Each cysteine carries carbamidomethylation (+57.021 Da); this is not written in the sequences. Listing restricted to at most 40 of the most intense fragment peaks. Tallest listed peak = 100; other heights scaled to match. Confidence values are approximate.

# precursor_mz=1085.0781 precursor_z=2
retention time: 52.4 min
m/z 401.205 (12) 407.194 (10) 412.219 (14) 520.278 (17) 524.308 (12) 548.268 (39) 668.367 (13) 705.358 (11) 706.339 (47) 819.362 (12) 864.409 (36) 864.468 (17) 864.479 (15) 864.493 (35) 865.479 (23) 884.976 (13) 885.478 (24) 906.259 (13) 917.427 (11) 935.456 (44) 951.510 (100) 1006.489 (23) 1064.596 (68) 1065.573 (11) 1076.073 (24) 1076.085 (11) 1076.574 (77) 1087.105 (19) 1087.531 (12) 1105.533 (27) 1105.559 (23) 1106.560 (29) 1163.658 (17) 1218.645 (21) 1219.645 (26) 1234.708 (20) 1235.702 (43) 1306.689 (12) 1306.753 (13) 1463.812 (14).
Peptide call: LSEAFGTGTAAVISPVGSITYK (99%)
Modified residues: none
Precursor mass error: +2.4 ppm
Bonds covered: 11 of 21
Precursor neutral mass: 2168.142 Da
Order not fixed by the main ion series: L1-A4, G6-T7, G8-T9, P15-V16, G17-S18, I19-K22
Assigned peaks: 401.205 b4, 520.278 a5, 524.308 y4, 548.268 b5, 668.367 y6, 706.339 b7, 864.409 b9, 864.479 y8, 884.976 y18^2, 885.478 y18^2+i, 917.427 b10-H2O, 935.456 b10, 951.510 y9, 1006.489 b11, 1064.596 y10, 1076.073 parent-H2O^2, 1076.574 parent-NH3^2, 1087.531 b12-H2O, 1105.559 b12, 1106.560 b12+i, 1163.658 y11, 1218.645 b13, 1219.645 b13+i, 1234.708 y12, 1463.812 y15

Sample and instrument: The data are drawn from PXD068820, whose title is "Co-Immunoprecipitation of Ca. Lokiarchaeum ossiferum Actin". The biological material was derived from Candidatus Lokiarchaeum ossiferum. Enzyme: trypsin. Run on timsTOF HT.